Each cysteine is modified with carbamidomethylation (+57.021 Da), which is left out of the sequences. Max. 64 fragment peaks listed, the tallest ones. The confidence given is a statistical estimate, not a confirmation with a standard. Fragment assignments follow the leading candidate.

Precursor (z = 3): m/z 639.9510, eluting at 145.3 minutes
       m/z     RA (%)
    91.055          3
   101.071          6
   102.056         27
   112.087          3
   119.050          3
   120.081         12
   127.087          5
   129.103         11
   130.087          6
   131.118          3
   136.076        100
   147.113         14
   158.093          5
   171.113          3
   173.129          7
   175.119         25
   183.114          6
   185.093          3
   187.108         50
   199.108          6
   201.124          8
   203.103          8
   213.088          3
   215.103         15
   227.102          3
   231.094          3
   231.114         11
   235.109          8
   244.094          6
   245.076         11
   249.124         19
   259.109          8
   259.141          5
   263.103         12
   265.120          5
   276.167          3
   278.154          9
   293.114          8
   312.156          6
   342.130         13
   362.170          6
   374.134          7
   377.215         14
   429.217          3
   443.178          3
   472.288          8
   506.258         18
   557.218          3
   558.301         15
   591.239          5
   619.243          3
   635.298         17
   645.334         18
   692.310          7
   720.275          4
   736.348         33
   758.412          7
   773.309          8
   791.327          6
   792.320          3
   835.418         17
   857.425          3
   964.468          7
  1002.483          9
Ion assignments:
y_1 +R 175.12
y_2 +T 276.17
y_3 +T 377.22
y_4 +E 506.26
y_5 +E 635.30
y_6 +T 736.35
y_7 +V 835.42
y_8 +E 964.47
b_2 +TP 199.11
b_4 +ED 443.18
b_6 +GG 557.22
b_8 +YA 791.33
y_1-NH3 158.09
y_2-NH3 259.14
b_8-H2O 773.31
a_2 171.11
int(VT-CO) 173.13
int(VT-H2O) 183.11
int(TT-H2O) 185.09
int(VT) 201.12
int(TT) 203.10
int(PE) 227.10
int(YA) 235.11
int(ED) 245.08
int(YE-CO) 265.12
int(YE) 293.11
int(PED) 342.13
immonium E 102.06
immonium R-NH3 112.09
immonium Y 136.08
Proposed peptide: TPEDGGYAYEVTEETTR, probability 99%
Neutral mass: 1916.831 Da

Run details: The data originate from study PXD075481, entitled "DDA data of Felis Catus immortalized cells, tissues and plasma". Source organism: Felis catus. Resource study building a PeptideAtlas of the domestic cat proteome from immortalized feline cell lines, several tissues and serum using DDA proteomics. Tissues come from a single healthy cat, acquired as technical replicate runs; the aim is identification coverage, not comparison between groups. Sample details: material: brain tissue; health: healthy. Digestion protease: trypsin. Tandem mass spectra were obtained on Q Exactive HF by means of HCD fragmentation.